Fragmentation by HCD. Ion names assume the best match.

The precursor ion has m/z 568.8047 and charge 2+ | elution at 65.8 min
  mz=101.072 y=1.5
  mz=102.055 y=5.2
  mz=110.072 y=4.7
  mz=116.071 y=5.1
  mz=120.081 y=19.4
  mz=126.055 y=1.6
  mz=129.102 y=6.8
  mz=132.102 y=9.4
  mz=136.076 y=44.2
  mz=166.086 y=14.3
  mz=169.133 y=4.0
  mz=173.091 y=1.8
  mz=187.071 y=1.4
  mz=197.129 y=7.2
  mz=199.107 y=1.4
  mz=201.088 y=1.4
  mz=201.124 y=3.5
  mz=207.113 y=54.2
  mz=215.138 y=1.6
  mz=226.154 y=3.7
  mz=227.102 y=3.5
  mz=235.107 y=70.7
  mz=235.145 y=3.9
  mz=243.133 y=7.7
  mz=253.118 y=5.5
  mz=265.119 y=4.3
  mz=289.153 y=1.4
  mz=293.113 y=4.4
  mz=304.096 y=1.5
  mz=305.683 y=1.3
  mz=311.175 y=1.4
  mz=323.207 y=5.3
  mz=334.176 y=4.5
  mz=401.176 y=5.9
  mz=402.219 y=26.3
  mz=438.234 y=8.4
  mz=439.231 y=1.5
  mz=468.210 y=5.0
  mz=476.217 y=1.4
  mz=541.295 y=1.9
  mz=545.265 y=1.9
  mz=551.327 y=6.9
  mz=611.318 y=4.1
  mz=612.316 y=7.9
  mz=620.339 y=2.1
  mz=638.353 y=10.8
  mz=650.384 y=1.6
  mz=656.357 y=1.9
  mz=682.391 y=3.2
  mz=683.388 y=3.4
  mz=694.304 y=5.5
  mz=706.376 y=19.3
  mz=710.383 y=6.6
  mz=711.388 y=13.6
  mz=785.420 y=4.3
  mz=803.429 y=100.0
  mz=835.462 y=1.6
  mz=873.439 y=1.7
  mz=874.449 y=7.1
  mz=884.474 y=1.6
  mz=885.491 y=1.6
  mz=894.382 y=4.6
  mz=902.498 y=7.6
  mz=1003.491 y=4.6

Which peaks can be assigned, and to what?
- 120.081: immonium F
- 136.076: immonium Y
- 166.086: y1
- 169.133: internal VP-28
- 197.129: internal VP
- 201.124: internal LS
- 207.113: a2
- 226.154: internal PK
- 235.107: b2
- 253.118: y2
- 323.207: internal PPK
- 334.176: b3
- 402.219: y7^2
- 438.234: internal PPKD
- 541.295: internal PKDLS
- 638.353: internal PPKDLS
- 706.376: y6
- 785.420: y7-18
- 803.429: y7
- 902.498: y8

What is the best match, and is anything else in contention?
AYVPPKDLSF
Confidence: secure